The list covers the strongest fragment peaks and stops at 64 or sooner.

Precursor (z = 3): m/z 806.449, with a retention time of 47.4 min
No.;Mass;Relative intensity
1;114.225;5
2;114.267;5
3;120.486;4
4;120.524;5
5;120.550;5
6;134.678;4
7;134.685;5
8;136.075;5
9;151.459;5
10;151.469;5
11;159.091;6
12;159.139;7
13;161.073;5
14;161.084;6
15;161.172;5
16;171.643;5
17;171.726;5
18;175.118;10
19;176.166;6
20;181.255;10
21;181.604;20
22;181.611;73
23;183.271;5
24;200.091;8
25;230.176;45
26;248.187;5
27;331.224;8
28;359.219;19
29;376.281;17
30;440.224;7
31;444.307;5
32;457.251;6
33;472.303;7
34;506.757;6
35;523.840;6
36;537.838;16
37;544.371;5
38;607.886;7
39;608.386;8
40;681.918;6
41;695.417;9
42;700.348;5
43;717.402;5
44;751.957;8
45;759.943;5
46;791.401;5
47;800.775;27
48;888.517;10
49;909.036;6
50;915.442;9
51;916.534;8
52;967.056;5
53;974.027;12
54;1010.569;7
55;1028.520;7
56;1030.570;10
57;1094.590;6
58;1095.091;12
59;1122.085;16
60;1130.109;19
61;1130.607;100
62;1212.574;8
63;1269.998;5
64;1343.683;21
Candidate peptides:
- [TMT6plex]-EIGSTK[TMT6plex]PAFISQGWGPQR 99%
Mods: a TMT 6/10/11-plex tag on the N-terminus and a TMT 6/10/11-plex tag on K6
Monoisotopic mass: 2416.3269 Da
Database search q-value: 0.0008
Taxon: Escherichia coli
Residues whose order the peaks leave open: G3-T5, P7-F9, S11-Q12, G13-W14, G15-Q17
Fragment assignments:
ion	m/z
y1 +R	175.12
y4 +GPQ	457.25
y6 +GW	700.35
y8 +SQ	915.44
y9 +I	1028.52
y12 +PAF	1343.68
b1 +[TMT6plex]-E	359.22
b2 +I	472.30
b5 +GST	717.40
b6²⁺ +K[TMT6plex]	537.84
b9²⁺ +PAF	695.42
b10²⁺ +I	751.96
y4-NH3	440.22
a1	331.22
a2	444.31
precursor-NH3³⁺	800.78
imm. W	159.09

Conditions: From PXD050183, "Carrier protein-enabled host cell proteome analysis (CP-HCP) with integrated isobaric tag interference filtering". Sample organism: Escherichia coli. Recorded for this sample: strain: DH5-alpha; material: cell lysate digest; medium: LB broth. Digestion: trypsin. Note that the data were acquired on Orbitrap Fusion with HCD fragmentation.